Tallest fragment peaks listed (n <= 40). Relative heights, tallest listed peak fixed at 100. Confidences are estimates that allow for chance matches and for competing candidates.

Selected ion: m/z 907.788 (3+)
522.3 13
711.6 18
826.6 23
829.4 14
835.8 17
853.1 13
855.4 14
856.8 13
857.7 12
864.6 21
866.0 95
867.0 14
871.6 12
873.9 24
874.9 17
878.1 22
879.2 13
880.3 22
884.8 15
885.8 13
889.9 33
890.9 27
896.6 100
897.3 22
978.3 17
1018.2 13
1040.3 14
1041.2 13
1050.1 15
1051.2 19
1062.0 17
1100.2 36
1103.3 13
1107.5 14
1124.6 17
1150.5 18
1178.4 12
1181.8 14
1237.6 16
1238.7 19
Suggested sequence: no peptide assigned
Observed mass: 2720.342 Da

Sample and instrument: The sample was digested using trypsin. Tandem mass spectra were obtained by CID. Fragment tolerance: 0.5 m/z.